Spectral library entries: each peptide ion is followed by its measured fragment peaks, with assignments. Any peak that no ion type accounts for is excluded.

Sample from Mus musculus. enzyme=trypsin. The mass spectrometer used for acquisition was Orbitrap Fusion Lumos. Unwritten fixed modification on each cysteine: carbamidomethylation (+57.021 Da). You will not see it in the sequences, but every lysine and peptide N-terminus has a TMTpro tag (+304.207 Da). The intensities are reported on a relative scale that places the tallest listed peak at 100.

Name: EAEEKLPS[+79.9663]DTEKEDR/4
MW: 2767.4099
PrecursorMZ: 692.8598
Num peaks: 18
175.119 54 y1
290.146 18 y2
305.214 18 intact tag
434.257 17 b1
598.808 7 y7++
634.336 13 b3
763.380 15 b4
851.490 15 y4
1081.581 100 y6
1167.686 10 a5
1195.681 39 b5
1280.771 13 a6
1308.765 55 b6
1362.680 89 y9-H3PO4
1589.866 41 b9-H3PO4
2237.192 8 y14-H3PO4
2381.300 15 b13-H3PO4
2496.311 77 b14-H3PO4
Estimated probability: 99%

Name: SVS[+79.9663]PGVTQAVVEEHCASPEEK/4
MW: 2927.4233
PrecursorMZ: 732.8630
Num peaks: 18
110.071 17 imm(H)
301.150 14 internal TQA
305.214 34 intact tag
392.246 29 b1
451.319 100 y1
560.337 63 b3-H3PO4
580.362 33 y2
709.405 13 y3
714.410 43 b5-H3PO4
806.457 89 y4
809.888 15 y11++
812.386 19 b5
813.478 31 b6-H3PO4
893.489 29 y5
911.455 19 b6
964.526 18 y6
1124.559 17 y7
1788.873 19 y13
Estimated probability: 99%